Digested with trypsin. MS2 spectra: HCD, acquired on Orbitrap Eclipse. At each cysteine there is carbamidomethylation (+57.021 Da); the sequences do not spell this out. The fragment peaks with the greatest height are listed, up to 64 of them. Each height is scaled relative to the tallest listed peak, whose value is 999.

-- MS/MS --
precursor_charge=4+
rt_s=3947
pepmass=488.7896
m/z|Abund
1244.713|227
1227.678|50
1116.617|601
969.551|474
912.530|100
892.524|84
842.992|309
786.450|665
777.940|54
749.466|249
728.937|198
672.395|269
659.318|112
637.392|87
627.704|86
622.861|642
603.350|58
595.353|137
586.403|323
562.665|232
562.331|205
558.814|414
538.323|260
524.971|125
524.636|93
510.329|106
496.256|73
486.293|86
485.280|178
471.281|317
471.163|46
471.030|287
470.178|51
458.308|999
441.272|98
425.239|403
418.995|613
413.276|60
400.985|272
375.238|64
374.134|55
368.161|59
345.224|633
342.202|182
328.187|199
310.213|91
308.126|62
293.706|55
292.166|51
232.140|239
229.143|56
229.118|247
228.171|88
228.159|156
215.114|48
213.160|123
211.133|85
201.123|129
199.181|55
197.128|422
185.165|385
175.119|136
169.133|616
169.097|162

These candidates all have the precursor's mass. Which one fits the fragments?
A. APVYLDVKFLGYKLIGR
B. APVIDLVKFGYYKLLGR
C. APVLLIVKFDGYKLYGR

It's B: APVIDLVKFGYYKLLGR.

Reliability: 0.99
Labelled peaks:
ion	m/z
b2	169.097
internal PV-CO	169.133
y1	175.119
internal VI-CO	185.165
internal PV	197.128
internal ID-CO	201.123
internal VI	213.160
y2-NH3	215.114
internal VK	228.171
internal ID	229.118
y2	232.140
internal YK	292.166
y5^2+	293.706
internal PVI	310.213
internal VID	328.187
internal IDL	342.202
y3	345.224
internal FGY	368.161
y6^2+	375.238
internal PVID	425.239
internal VIDL	441.272
y4	458.308
y16^4+	471.030
y16^4+ M+1	471.281
y8^2+	485.280
y12^3+	486.293
internal KFGY	496.256
y13^3+	524.636
y13^3+ M+1	524.971
internal PVIDL	538.323
y9^2+	558.814
y14^3+	562.331
y14^3+ M+1	562.665
y5	586.403
y15^3+	595.353
y10^2+	622.861
y16^3+	627.704
internal PVIDLV	637.392
y11^2+	672.395
y12^2+	728.937
y6	749.466
y13-NH3^2+	777.940
y13^2+	786.450
y14^2+	842.992
y15^2+	892.524
y7	912.530
y8	969.551
y9	1116.617
y10-NH3	1227.678
y10	1244.713